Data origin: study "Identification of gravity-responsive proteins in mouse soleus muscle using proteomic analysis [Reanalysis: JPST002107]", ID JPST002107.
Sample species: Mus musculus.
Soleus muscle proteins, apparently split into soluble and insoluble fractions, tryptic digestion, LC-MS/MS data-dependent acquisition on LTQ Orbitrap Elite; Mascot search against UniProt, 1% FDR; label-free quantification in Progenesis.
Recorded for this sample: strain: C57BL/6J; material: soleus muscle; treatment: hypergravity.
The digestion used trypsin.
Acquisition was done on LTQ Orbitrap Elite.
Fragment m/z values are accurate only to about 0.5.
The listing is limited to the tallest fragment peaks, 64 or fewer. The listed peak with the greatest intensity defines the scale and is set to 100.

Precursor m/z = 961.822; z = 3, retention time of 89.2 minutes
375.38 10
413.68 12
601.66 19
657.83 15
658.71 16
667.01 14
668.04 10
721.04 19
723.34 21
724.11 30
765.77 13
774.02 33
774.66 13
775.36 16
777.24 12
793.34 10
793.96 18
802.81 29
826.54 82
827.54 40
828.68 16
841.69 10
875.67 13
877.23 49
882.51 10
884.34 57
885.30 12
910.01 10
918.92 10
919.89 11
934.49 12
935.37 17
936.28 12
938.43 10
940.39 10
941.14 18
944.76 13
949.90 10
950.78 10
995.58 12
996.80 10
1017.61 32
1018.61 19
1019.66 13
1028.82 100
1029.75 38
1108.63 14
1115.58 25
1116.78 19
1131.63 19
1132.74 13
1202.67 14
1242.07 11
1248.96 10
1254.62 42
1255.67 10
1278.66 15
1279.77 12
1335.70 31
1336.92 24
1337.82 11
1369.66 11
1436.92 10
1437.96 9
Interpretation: [Carbamidomethyl]-DQTPGKGTLEDQIIQANPALEAFGNAK - 0.25 or D[Carbamidomethyl]QTPGKGTLEDQIIQANPALEAFGNAK - 0.05 or DQTPGK[Carbamidomethyl]GTLEDQIIQANPALEAFGNAK - 0.05
Measured neutral mass: 2882.444 Da
Annotated peaks (top candidate): 721.04 -> b13^2, 723.34 -> b7-18, 841.69 -> b15^2, 877.23 -> b16^2, 938.43 -> b9-17, 1017.61 -> y10, 1018.61 -> y10 13C, 1131.63 -> y11, 1132.74 -> y11 13C, 1202.67 -> y12, 1242.07 -> y24^2, 1369.66 -> b26^2